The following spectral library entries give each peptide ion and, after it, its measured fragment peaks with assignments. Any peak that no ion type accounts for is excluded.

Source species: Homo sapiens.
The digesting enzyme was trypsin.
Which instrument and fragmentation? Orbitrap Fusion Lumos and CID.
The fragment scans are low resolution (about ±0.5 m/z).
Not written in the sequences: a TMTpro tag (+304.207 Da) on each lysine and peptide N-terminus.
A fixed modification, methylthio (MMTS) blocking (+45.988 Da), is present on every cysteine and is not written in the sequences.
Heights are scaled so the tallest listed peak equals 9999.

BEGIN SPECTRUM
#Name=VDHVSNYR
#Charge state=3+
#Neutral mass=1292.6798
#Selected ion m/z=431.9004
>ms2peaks
175.06 : 345 <y1>;
328.72 : 9311 <b3++>;
378.24 : 4289 <b4++>;
388.18 : 1232 <y6++>;
426.05 : 9999 <precursor-H2O+++>;
452.29 : 415 <y3>;
519.30 : 2939 <b2>;
520.38 : 459 <b2 iso1>;
539.24 : 7236 <y4>;
540.17 : 2053 <y4 iso1>;
638.34 : 3574 <y5>;
639.35 : 693 <y5 iso1>;
656.35 : 1496 <b3>;
657.24 : 323 <b3 iso1>
END SPECTRUM
Est. probability: 0.98

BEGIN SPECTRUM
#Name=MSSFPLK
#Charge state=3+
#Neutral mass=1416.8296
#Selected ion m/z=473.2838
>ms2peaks
331.30 : 9999 <y3++>;
370.30 : 875 <b4-H2O++>;
379.30 : 360 <b4++>;
404.76 : 456 <y4++>;
427.79 : 3283 <b5++>;
436.23 : 557 <b1>;
451.32 : 2986 <y1>;
452.26 : 715 <y1 iso1>;
467.37 : 1119 <precursor-H2O+++>;
484.44 : 1975 <b6++>;
564.38 : 1131 <y2>;
565.40 : 121 <y2 iso1>;
610.32 : 353 <b3>;
661.47 : 895 <y3>;
662.41 : 161 <y3 iso1>;
757.37 : 4311 <b4>;
758.37 : 1081 <b4 iso1>;
854.51 : 290 <b5>
END SPECTRUM
Est. probability: 0.98

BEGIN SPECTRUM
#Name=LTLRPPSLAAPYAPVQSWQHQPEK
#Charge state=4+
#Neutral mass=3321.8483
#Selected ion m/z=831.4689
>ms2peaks
451.34 : 1165 <y1>;
580.37 : 445 <y2>;
677.39 : 9999 <y3>;
678.39 : 4301 <y3 iso1>;
787.44 : 574 <y4-H2O>;
788.47 : 1863 <b4>;
789.55 : 869 <b4 iso1>;
793.16 : 1647 <b12++>;
805.47 : 807 <y4>;
806.40 : 472 <y4 iso1>;
926.85 : 1684 <b15++>;
942.48 : 1042 <y5>;
943.44 : 405 <y5 iso1>;
1191.53 : 3303 <b19++>;
1323.82 : 557 <b21++>;
1324.79 : 605 <b10>;
1325.77 : 566 <b10 iso1>
END SPECTRUM
Est. probability: 0.99

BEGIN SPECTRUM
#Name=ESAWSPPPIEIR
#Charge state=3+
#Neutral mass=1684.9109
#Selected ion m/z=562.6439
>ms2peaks
288.19 : 254 <y2>;
389.83 : 1590 <b4++>;
411.47 : 9999 <y7++>;
433.34 : 3051 <b5++>;
454.87 : 3989 <y8++>;
472.87 : 1198 <b6-H2O++>;
548.08 : 1499 <y9++>;
556.66 : 3781 <precursor-H2O+++>;
592.39 : 1538 <b3>;
593.38 : 319 <b3 iso1>;
627.36 : 251 <y5>;
724.47 : 1902 <y6>;
725.45 : 721 <y6 iso1>;
778.40 : 1904 <b4>;
779.36 : 969 <b4 iso1>;
821.52 : 2961 <y7>;
822.51 : 1146 <y7 iso1>;
847.45 : 404 <b5-H2O>;
865.43 : 4047 <b5>;
866.40 : 931 <b5 iso1>;
908.52 : 852 <y8>
END SPECTRUM
Est. probability: 0.99

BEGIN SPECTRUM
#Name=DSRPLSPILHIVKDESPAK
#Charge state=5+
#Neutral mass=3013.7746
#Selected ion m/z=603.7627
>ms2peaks
420.30 : 9999 <b1>;
421.16 : 1602 <b1 iso1>;
451.35 : 3261 <y1>;
474.41 : 5225 <b10+++>;
522.35 : 1795 <y2>;
578.32 : 6086 <y10+++>;
585.93 : 1235 <b8++>;
619.41 : 4945 <y3>;
620.33 : 1687 <y3 iso1>;
642.60 : 4226 <b9++>;
691.98 : 2889 <y7++>;
706.43 : 1923 <y4>;
711.17 : 2318 <b10++>;
741.59 : 5698 <y8++>;
798.11 : 1547 <y9++>;
835.42 : 889 <y5>
END SPECTRUM
Est. probability: 0.99

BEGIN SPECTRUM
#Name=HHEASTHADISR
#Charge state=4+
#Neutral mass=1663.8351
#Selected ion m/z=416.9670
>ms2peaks
290.36 : 1521 <b2++ or y8-H2O+++>;
369.08 : 3518 <b7+++>;
375.32 : 801 <y3>;
392.75 : 1297 <b8+++>;
408.67 : 9999 <y11+++>;
412.74 : 3391 <precursor-H2O++++>;
431.07 : 1086 <b9+++>;
442.30 : 3838 <b1>;
443.34 : 817 <b1 iso1>;
479.50 : 2335 <y9++>;
490.31 : 1835 <y4>;
491.26 : 572 <y4 iso1>;
543.90 : 2176 <y10++ or b7-H2O++>;
561.30 : 1974 <y5>;
562.29 : 762 <y5 iso1>
END SPECTRUM
Est. probability: 0.98